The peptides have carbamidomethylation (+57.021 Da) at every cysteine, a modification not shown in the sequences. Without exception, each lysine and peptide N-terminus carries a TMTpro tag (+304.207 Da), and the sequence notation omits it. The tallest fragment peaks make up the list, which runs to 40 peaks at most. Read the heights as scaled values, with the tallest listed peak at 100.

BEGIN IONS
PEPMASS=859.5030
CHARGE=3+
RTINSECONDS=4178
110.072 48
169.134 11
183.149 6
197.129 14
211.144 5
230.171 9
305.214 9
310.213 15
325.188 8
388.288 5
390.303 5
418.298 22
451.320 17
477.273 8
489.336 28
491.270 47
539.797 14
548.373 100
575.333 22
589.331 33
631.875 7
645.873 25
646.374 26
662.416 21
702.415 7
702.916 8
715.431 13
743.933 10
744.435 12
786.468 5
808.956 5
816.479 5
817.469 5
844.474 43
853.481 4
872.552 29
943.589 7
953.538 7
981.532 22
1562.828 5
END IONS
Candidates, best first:
- IAPEEHPVLLTEAPLNPK	0.99
PTMs: only the fixed ones
Calculated monoisotopic mass: 2575.4871 Da
Bond coverage: 14 of 17
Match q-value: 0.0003
Fragment annotation: immonium H at 110.072 | internal-PV-CO at 169.134 | internal-PL-CO at 183.149 | internal-PV at 197.129 | internal-PL at 211.144 | intact tag at 305.214 | internal-PVL at 310.213 | internal-PLN at 325.188 | a1+ at 390.303 | b1+ at 418.298 | y1+ at 451.320 | b2+ at 489.336 | b6++ at 491.270 | b7++ at 539.797 | y2+ at 548.373 | b8++ at 589.331 | b9++ at 645.873 | b9++ 13C at 646.374 | y3+ at 662.416 | b10++ at 702.415 | b10++ 13C at 702.916 | b4+ at 715.431 | b11-H2O++ at 743.933 | b11-H2O++ 13C at 744.435 | a5+ at 816.479 | b5+ at 844.474 | y5+ at 872.552 | y6+ at 943.589 | a6+ at 953.538 | b6+ at 981.532

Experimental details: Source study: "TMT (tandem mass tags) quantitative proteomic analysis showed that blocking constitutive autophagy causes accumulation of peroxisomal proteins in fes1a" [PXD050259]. Sample origin: Arabidopsis thaliana. The protease used was trypsin. Acquired on Q Exactive HF with HCD.